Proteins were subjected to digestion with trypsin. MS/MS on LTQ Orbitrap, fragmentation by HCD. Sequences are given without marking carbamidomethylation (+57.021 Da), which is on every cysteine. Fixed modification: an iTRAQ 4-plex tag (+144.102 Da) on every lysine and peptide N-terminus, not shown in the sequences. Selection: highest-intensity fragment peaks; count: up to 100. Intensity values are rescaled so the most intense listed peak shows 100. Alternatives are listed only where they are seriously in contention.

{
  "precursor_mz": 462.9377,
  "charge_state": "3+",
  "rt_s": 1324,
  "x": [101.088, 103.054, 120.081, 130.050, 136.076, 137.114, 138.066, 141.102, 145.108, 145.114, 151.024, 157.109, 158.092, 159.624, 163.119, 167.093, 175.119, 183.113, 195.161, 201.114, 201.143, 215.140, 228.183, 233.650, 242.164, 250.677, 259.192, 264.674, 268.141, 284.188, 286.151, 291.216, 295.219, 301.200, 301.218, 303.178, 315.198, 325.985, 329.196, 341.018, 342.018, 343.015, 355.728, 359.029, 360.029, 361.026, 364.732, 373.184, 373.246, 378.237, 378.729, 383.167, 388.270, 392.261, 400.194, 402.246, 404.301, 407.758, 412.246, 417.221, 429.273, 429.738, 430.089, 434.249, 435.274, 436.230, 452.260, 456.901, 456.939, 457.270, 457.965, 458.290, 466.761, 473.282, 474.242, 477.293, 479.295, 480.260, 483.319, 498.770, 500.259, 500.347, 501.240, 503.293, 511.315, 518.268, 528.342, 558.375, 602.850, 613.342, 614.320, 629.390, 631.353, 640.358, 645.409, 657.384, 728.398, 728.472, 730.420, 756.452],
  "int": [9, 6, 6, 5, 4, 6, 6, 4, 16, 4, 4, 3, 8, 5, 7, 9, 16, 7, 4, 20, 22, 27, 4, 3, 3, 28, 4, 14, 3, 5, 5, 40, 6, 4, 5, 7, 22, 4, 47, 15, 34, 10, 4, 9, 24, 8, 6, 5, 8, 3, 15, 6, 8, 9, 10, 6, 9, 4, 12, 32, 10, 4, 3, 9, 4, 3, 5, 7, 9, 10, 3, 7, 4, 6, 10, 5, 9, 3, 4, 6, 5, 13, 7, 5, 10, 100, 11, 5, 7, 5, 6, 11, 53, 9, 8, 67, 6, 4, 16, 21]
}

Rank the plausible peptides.
RQVEVLTNQR
Conf.: 0.99

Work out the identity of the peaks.
| m/z | ion |
|---|---|
| 175.119 | y1 |
| 303.178 | y2 |
| 417.221 | y3 |
| 518.268 | y4 |
| 631.353 | y5 |
| 730.420 | y6 |
| 301.218 | b1 |
| 429.273 | b2 |
| 215.140 | b2 2+ |
| 528.342 | b3 |
| 264.674 | b3 2+ |
| 657.384 | b4 |
| 329.196 | b4 2+ |
| 756.452 | b5 |
| 378.729 | b5 2+ |
| 435.274 | b6 2+ |
| 157.109 | y1-H2O |
| 158.092 | y1-NH3 |
| 286.151 | y2-NH3 |
| 400.194 | y3-NH3 |
| 500.259 | y4-H2O |
| 501.240 | y4-NH3 |
| 613.342 | y5-H2O |
| 614.320 | y5-NH3 |
| 412.246 | b2-NH3 |
| 511.315 | b3-NH3 |
| 640.358 | b4-NH3 |
| 500.347 | a3 |
| 629.390 | a4 |
| 456.939 | prec-H2O 3+ |
| 457.270 | prec-NH3 3+ |

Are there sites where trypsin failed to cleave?
The number of missed sites is 1: after R1.

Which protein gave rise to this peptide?
Desmin (DES, P17661), residues 164 to 173.

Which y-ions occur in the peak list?
y1, y2, y3, y4, y5 and y6.

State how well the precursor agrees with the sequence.
Using the theoretical m/z of 462.9360, one obtains an error of +3.7 ppm.